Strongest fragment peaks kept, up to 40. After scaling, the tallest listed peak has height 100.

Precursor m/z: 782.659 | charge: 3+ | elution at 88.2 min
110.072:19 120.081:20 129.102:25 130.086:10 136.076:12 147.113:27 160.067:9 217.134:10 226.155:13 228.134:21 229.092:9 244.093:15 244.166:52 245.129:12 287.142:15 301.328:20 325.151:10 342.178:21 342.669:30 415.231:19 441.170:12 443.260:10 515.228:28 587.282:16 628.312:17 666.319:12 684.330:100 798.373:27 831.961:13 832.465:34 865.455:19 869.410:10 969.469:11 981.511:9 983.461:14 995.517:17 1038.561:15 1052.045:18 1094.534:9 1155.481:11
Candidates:
1) (ac)-MLNNLTDCEDGDGGANPGDGNPK - 0.99
Modified residues: acetylation on the N-terminus
Elemental formula: C92H144N28O40S2
Monoisotopic mass: 2344.9536 Da
Share of listed intensity explained: 62%
Bond coverage: 11 of 22
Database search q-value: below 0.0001
Observed mass: 2344.955 Da
Residues the ladder does not order: M1-L2, T6-D12, G18-D19, G20-N21
Fragment ions: 147.11 -> y1 +K, 244.17 -> y2 +P, 415.23 -> y4 +GN, 587.28 -> y6 +GD, 684.33 -> y7 +P, 342.67 -> y7^2+, 798.37 -> y8 +N, 869.41 -> y9 +A, 983.46 -> y11 +GG, 287.14 -> b2 +(ac)-ML, 515.23 -> b4 +NN, 628.31 -> b5 +L, 129.10 -> y1-18, 130.09 -> y1-17, 226.16 -> y2-18, 666.32 -> y7-18, 228.13 -> int LN, 229.09 -> int NN, 342.18 -> int LNN, 441.17 -> int PGDGN

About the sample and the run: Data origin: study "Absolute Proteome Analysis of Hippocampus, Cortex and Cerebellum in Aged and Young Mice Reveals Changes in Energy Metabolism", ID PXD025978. The sample under study is from Mus musculus. Protein cleavage by trypsin. Fragmentation by HCD; spectra measured on Q Exactive HF.